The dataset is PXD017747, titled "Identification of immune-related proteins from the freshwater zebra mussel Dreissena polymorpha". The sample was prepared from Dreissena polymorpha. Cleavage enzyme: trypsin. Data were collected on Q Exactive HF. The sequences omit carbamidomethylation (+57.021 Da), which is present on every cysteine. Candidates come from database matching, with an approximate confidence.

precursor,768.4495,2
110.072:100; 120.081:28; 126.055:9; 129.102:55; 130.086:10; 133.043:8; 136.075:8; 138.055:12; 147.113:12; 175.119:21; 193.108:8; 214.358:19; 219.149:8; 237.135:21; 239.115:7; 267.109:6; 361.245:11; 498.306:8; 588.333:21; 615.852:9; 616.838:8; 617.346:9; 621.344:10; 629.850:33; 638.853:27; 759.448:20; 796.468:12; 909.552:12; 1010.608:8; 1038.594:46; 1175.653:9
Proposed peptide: VIRNELALEHTLK
Confidence: 0.70
Other possibilities: VLRNELALEHTLK (confidence 0.30)
The I/L forms fit the peaks equally well.
Neutral mass: 1534.884 Da
Peak labels under the best match:
110.072:100 <imm(H)>; 120.081:28 <none>; 126.055:9 <none>; 129.102:55 <y1-H2O+>; 130.086:10 <y1-NH3+>; 133.043:8 <none>; 136.075:8 <none>; 138.055:12 <none>; 147.113:12 <y1+>; 175.119:21 <none>; 193.108:8 <none>; 214.358:19 <none>; 219.149:8 <none>; 237.135:21 <none>; 239.115:7 <internal HT>; 267.109:6 <internal EH>; 361.245:11 <y3+>; 498.306:8 <y4+>; 588.333:21 <b10++>; 615.852:9 <none>; 616.838:8 <none>; 617.346:9 <none>; 621.344:10 <none>; 629.850:33 <b11-H2O++>; 638.853:27 <b11++>; 759.448:20 <prec-H2O++>; 796.468:12 <b7+>; 909.552:12 <b8+>; 1010.608:8 <none>; 1038.594:46 <b9+>; 1175.653:9 <b10+>